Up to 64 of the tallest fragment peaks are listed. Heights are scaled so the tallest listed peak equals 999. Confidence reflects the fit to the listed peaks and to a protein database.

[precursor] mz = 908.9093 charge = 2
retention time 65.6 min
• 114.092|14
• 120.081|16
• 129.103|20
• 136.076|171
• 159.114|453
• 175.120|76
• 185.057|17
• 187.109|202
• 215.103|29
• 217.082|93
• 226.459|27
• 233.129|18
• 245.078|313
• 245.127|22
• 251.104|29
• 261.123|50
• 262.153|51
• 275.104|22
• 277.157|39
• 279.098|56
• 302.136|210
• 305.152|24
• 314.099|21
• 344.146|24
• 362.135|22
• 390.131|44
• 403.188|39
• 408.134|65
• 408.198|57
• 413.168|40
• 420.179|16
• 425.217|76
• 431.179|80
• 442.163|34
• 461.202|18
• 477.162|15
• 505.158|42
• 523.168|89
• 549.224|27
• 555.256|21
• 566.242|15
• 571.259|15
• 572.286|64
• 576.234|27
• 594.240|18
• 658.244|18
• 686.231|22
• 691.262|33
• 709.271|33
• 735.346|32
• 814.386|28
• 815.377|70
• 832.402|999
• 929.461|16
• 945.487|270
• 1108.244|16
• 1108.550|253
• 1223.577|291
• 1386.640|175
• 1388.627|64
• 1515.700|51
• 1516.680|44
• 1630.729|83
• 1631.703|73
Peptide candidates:
1. SVDEYDYLPYFYSR (very strong, 99%)
Modified residues: none
Molecular formula: C86H113N17O27
Theoretical neutral mass: 1815.7992 Da
Precursor mass error: +2.7 ppm
Explained intensity: 86%
Backbone bonds with an ion: 12 of 13
Measured neutral mass: 1815.804 Da
Matched peaks:
• 114.092|14 [?]
• 120.081|16 [immonium F]
• 129.103|20 [?]
• 136.076|171 [immonium Y]
• 159.114|453 [a2]
• 175.120|76 [y1]
• 185.057|17 [?]
• 187.109|202 [b2]
• 215.103|29 [VD internal]
• 217.082|93 [DE-CO internal]
• 226.459|27 [?]
• 233.129|18 [PY-CO internal]
• 245.078|313 [DE internal]
• 245.127|22 [y2-NH3]
• 251.104|29 [YS internal]
• 261.123|50 [PY internal]
• 262.153|51 [y2]
• 275.104|22 [?]
• 277.157|39 [YL internal]
• 279.098|56 [YD internal]
• 302.136|210 [b3]
• 305.152|24 [?]
• 314.099|21 [?]
• 344.146|24 [VDE internal]
• 362.135|22 [?]
• 390.131|44 [?]
• 403.188|39 [?]
• 408.134|65 [?]
• 408.198|57 [?]
• 413.168|40 [b4-H2O]
• 420.179|16 [?]
• 425.217|76 [y3]
• 431.179|80 [b4]
• 442.163|34 [YDY internal]
• 461.202|18 [?]
• 477.162|15 [?]
• 505.158|42 [?]
• 523.168|89 [DEYD internal]
• 549.224|27 [?]
• 555.256|21 [y4-NH3]
• 566.242|15 [?]
• 571.259|15 [PYFY internal]
• 572.286|64 [y4]
• 576.234|27 [b5-H2O]
• 594.240|18 [b5]
• 658.244|18 [?]
• 686.231|22 [?]
• 691.262|33 [b6-H2O]
• 709.271|33 [b6]
• 735.346|32 [y5]
• 814.386|28 [y6-H2O]
• 815.377|70 [y6-NH3]
• 832.402|999 [y6]
• 929.461|16 [?]
• 945.487|270 [y7]
• 1108.244|16 [?]
• 1108.550|253 [y8]
• 1223.577|291 [y9]
• 1386.640|175 [y10]
• 1388.627|64 [?]
• 1515.700|51 [y11]
• 1516.680|44 [?]
• 1630.729|83 [y12]
• 1631.703|73 [?]

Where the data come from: Proteins were proteolysed with trypsin. MS2 fragmentation method: HCD.